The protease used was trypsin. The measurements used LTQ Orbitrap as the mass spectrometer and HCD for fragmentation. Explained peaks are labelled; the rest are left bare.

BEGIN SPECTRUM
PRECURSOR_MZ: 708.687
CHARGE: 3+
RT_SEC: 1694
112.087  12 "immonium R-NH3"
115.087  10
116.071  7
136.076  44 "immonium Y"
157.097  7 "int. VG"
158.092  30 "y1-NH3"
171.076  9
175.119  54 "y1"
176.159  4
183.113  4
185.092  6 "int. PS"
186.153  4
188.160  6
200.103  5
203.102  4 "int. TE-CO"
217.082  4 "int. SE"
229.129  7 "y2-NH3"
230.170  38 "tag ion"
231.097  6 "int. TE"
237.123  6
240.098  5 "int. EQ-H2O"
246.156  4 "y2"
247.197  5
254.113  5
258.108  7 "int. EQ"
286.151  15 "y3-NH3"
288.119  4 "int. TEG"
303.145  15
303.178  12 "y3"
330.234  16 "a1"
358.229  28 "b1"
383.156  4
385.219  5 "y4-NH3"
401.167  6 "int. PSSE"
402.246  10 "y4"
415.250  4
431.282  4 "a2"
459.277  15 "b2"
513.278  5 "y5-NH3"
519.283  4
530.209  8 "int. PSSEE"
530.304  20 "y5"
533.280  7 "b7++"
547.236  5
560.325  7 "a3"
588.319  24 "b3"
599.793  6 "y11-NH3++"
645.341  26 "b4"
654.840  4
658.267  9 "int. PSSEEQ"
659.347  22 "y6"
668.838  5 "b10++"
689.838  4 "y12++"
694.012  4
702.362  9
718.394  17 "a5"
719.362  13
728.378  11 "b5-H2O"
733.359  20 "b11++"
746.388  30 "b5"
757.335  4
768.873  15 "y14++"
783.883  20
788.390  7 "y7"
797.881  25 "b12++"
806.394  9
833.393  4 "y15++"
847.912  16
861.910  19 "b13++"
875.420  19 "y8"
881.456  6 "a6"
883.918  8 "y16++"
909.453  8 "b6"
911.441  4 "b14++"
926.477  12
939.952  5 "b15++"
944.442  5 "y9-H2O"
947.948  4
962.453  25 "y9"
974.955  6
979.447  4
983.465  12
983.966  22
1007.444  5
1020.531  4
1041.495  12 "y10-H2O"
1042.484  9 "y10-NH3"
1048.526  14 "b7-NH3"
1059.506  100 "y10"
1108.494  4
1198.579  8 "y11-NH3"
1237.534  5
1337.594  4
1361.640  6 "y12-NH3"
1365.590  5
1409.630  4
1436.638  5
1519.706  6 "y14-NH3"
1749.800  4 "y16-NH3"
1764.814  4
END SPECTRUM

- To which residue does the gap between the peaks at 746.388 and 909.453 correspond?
  Spacing 163.065 -> tyrosine (Y), residue mass 163.063.

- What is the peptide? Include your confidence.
  [+229.1629]-QTEGTYRPSSEEQVGAR
Confidence: secure, 99%